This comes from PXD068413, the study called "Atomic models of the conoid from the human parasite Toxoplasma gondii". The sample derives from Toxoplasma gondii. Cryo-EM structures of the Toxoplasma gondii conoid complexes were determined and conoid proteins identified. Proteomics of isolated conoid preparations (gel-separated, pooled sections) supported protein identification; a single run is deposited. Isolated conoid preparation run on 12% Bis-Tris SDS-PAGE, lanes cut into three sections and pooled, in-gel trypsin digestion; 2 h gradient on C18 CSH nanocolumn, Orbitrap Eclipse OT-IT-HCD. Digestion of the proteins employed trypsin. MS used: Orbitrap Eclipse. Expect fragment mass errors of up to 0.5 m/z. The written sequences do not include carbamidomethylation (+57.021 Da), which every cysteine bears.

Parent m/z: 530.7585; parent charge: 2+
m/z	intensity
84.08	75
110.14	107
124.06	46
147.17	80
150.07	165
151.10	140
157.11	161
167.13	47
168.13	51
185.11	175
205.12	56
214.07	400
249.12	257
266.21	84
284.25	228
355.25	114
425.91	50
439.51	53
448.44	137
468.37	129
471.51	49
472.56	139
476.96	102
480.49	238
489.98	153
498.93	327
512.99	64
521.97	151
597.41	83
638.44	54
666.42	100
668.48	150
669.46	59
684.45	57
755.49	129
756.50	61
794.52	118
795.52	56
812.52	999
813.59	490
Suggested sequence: TM[Oxidation]GSAELAHK
Confidence: very strong, 99%
Other candidates: none close
Modified residues: oxidation on M2; Calculated mass: 1059.5019 Da; Cleavages seen: 9 of 9; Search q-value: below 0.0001; Taxon: Toxoplasma gondii; Observed mass: 1059.502 Da
Ions assigned:
mz,ion
110.14,Imm-H
147.17,y1
249.12,b2
266.21,y2-18
284.25,y2
355.25,y3
468.37,y4
480.49,y9^2+
521.97,precursor-18^2+
597.41,y5
668.48,y6
669.46,y6 M+1
755.49,y7
756.50,y7 M+1
794.52,y8-18
812.52,y8
813.59,y8 M+1